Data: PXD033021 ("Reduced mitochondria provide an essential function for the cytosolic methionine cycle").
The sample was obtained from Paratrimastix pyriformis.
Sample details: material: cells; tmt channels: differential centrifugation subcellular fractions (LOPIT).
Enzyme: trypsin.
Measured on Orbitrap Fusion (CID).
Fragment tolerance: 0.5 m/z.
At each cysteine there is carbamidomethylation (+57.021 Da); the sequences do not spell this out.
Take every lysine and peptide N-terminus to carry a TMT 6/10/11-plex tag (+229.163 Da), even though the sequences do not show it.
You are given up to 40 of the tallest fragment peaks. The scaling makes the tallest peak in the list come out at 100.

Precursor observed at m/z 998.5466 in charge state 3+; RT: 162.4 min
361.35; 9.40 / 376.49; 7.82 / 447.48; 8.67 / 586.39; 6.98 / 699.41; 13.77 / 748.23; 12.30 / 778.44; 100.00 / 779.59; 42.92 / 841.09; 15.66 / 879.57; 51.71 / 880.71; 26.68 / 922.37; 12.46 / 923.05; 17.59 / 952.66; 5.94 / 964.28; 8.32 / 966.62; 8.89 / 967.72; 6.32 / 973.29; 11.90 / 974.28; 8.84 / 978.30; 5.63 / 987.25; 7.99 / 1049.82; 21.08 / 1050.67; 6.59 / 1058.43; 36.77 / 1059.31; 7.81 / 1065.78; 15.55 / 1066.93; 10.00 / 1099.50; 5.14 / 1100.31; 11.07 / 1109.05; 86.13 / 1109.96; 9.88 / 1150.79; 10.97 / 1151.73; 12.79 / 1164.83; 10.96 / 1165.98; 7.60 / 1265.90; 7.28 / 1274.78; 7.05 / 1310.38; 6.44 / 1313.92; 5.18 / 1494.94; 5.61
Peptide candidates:
1. MPQLPAVVVTNDWYTGLTPAYAK, 0.99
Calculated monoisotopic mass: 2992.6138 Da
Precursor mass error: +1.4 ppm
Matched intensity: 84%
Bond coverage: 15 of 22
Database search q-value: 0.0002
Protein's organism: Paratrimastix pyriformis
Observed mass: 2992.618 Da
Order not fixed by the main ion series: P2-Q3, P5-V7, N11-D12, G16-L17, P19-Y21
Identified fragments: 778.44 (y5), 1109.05 (b18++), 879.57 (y6), 779.59 (y5 isotope), 1058.43 (b17++), 880.71 (y6 isotope), 1049.82 (y8), 841.09 (b13++), 1065.78 (b8), 699.41 (b4), 922.37 (b14++), 748.23 (b12++), 973.29 (b15++), 1150.79 (y9), 1164.83 (b9), 1066.93 (b8 isotope), 361.35 (b1), 966.62 (b7), 447.48 (y2), 964.28 (b15-H2O++), 376.49 (y1), 1165.98 (b9 isotope), 1265.90 (b10), 586.39 (b3), 1050.67 (y8 isotope), 967.72 (b7 isotope), 1494.94 (b12), 1313.92 (y10)